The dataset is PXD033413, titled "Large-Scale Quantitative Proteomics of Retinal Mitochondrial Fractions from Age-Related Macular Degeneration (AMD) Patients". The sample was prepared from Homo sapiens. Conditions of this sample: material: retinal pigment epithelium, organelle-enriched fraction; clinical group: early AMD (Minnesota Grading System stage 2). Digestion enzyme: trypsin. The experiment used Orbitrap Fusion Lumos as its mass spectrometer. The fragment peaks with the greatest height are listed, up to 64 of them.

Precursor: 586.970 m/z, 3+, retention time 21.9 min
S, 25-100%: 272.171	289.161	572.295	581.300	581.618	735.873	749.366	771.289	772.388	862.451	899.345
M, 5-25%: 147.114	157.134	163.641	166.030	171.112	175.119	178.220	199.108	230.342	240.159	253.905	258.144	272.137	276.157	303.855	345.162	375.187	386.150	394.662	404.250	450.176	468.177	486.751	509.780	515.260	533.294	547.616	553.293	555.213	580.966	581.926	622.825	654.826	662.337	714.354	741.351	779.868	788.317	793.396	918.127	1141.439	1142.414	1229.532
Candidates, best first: {"TPPRPQGQRPEPENR": "90%"}
Intensity explained: 29%
Bond coverage: 6 of 14
Protein's organism: Homo sapiens
Residues whose order the peaks leave open: T1-P2, P3-Q8, P10-E11, P12-E13
Marked peaks:
171.112: a2
175.119: y1
199.108: b2
272.137: y2-NH3
289.161: y2
509.780: b9++
515.260: y4
580.966: precursor-H2O+++
581.300: precursor-NH3+++
622.825: b11++
735.873: b13++
741.351: y6
772.388: y13-NH3++
862.451: b8